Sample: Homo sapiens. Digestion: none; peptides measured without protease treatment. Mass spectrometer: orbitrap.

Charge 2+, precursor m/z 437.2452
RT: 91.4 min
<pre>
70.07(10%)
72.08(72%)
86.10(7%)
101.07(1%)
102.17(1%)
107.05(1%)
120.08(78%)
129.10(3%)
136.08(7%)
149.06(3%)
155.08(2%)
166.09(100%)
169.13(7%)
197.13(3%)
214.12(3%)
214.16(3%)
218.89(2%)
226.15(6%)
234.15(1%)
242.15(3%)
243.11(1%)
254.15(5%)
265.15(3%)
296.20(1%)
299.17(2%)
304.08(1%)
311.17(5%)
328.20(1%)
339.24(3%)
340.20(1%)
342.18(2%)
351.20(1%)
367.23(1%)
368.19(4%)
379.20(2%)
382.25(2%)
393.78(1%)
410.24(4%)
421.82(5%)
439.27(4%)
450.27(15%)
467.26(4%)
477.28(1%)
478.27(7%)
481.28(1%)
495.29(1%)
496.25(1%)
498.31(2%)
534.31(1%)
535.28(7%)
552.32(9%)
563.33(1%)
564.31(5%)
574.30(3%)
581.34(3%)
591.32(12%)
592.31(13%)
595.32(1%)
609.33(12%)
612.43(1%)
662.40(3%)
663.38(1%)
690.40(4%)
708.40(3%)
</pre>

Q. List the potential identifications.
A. {"QLGPVGGVF": 0.99}

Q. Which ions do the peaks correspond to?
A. y1 (166.09), F immonium (120.08), V immonium (72.08), b7-NH3 (592.31), b7 (609.33), b7-H2O (591.32), P immonium (70.07), b6 (552.32), y5 (478.27), internal-PV-CO (169.13), L/I immonium (86.10), b6-NH3 (535.28), internal-GPV (254.15), internal-GPVG (311.17), internal-PVGGV (410.24), b8-H2O (690.40), a7 (581.34), internal-PV (197.13), internal-VGG (214.12), b2 (242.15), b8 (708.40), y2 (265.15), a2 (214.16), internal-GP (155.08), b3 (299.17), y4 (379.20), internal-LGPV (367.23), b6-H2O (534.31), b5 (495.29), b5-H2O (477.28), a1 (101.07)

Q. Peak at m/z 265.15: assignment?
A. m/z 265.15 is assigned as y2, that is, the last 2 residues (VF), charge 1+.

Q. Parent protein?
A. Fatty acid synthase (FASN, P49327), residues 1961 to 1969.

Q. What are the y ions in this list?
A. y1, y2, y4 and y5.

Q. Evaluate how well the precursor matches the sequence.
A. That is an error of +0.3 ppm, since the calculated m/z is 437.2451.